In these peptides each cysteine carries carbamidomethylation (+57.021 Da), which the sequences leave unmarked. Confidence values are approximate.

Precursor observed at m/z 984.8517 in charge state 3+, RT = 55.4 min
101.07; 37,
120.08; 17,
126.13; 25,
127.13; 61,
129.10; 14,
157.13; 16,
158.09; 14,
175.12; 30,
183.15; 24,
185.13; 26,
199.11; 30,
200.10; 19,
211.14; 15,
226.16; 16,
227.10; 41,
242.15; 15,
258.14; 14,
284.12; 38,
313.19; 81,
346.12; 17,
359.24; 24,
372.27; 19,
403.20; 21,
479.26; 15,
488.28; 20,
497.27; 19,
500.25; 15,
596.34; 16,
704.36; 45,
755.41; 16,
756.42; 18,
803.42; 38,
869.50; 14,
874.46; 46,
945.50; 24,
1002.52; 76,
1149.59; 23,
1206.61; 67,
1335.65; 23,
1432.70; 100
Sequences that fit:
#1 LAQLPIGGTAVGSGLNAPEGFGAAVSEELAR (prob. 90%)
Modifications: none; Chemical formula: C129H210N36O43; Calculated mass: 2951.5352 Da; Mass error: -0.7 ppm; Share of listed intensity explained: 79%; Backbone bonds with an ion: 14 of 30; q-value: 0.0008; Taxon: Actinosynnema pretiosum; Order not shown by the fragments: L1-A2, L4-A17, S26-E27, L29-A30
What each peak is:
m/z 175.12: y1+
m/z 359.24: y3+
m/z 488.28: y4+
m/z 704.36: y6+
m/z 803.42: y7+
m/z 874.46: y8+
m/z 945.50: y9+
m/z 1002.52: y10+
m/z 1149.59: y11+
m/z 1206.61: y12+
m/z 1335.65: y13+
m/z 1432.70: y14+
m/z 185.13: b2+
m/z 313.19: b3+
m/z 158.09: y1-NH3+
m/z 157.13: a2+
m/z 183.15: int(LP-CO)
m/z 199.11: int(PE-CO)
m/z 200.10: int(AQ)
m/z 211.14: int(LP)
m/z 227.10: int(PE)
m/z 242.15: int(QL)
m/z 258.14: int(SGL)
m/z 284.12: int(PEG)
m/z 346.12: int(SEE)
m/z 497.27: int(PIGGTA)
m/z 101.07: imm(Q)
m/z 120.08: imm(F)

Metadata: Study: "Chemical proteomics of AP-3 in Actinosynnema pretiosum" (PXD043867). Sample species: Actinosynnema pretiosum. Sample conditions: strain: ATCC 31280; material: mycelium cell lysate; genotype: wild type; extract: photoaffinity probe pull-down, streptavidin enrichment; tmt mix: dead-YNE control probe (126) and QG-YNE AP-3 probe (127). Digested with trypsin. Which instrument and fragmentation? Orbitrap Fusion Lumos and HCD.